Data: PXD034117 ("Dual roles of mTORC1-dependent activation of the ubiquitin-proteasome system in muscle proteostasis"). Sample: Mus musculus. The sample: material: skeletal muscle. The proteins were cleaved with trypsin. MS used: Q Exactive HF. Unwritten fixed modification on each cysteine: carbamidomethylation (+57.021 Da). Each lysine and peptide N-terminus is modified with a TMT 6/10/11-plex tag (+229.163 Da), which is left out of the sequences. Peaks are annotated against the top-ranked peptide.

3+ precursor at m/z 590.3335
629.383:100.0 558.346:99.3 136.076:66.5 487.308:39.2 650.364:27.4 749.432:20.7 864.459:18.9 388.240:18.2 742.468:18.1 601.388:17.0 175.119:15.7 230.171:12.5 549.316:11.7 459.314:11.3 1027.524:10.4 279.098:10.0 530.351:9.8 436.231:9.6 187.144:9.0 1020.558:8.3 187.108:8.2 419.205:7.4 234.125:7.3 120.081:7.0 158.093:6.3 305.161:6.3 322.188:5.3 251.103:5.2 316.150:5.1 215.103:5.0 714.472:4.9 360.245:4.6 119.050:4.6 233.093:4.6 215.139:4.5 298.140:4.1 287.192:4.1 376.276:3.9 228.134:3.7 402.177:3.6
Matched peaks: y1 +R (175.119) | y2 +F (322.188) | y3 +N (436.231) | y4 +L (549.316) | y5 +T (650.364) | y6 +V (749.432) | y7 +D (864.459) | y8 +Y (1027.524) | b1 +G (287.192) | b2 +T (388.240) | b3 +V (487.308) | b4 +A (558.346) | b5 +A (629.383) | b6 +I (742.468) | b8 +YD (1020.558) | y1-NH3 (158.093) | y2-NH3 (305.161) | y3-NH3 (419.205) | a2 (360.245) | a3 (459.314) | a4 (530.351) | a5 (601.388) | a6 (714.472) | internal DV-CO (187.108) | internal TL-CO (187.144) | internal DV (215.103) | internal TL (215.139) | internal LN (228.134) | internal YD-CO (251.103) | internal YD (279.098) | internal DVT-H2O (298.140) | internal DVT (316.150) | imm(F) (120.081) | imm(Y) (136.076) | whole tag (230.171)
Proposed peptide: GTVAAIYDVTLNFR, high, 99%
Formula: C78[13C]4H130N19[15N]O23
Monoisotopic mass: 1767.9722 Da
Matched intensity: 96%
Bonds covered: 13 of 13
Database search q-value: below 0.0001
From protein: 1-acyl-sn-glycerol-3-phosphate acyltransferase gamma (Agpat3, Q9D517)
Location: 220-233
Residues whose order the peaks leave open: none